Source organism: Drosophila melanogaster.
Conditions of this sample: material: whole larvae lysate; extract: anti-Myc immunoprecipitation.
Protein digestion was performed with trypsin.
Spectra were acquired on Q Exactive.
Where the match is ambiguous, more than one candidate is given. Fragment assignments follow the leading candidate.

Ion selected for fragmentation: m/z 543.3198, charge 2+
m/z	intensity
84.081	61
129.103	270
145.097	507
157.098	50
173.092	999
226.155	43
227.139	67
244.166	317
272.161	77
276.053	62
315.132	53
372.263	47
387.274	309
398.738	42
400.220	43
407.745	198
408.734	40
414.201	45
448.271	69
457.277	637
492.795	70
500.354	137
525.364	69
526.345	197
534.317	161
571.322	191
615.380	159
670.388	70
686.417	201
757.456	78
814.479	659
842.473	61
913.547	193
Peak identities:
84.081,imm(K-NH3)
129.103,y1-H2O
145.097,a2
157.098,internal VG
173.092,b2
226.155,y2-H2O
227.139,y2-NH3
244.166,y2
272.161,b3
315.132,internal GAAD
372.263,y3
398.738,y8-H2O++
400.220,b5
407.745,y8++
448.271,y9-H2O++
457.277,y9++
492.795,y10++
500.354,y4
534.317,parent-H2O++
615.380,y5
686.417,y6
757.456,y7
814.479,y8
842.473,b9
913.547,y9
Candidate peptides:
- TAVGAADKKPK (confident, 99%)
Molecular formula: C47H84N14O15; Mass error: +0.9 ppm; Explained intensity: 84%; Measured neutral mass: 1084.625 Da; Order taken from the database: P10-K11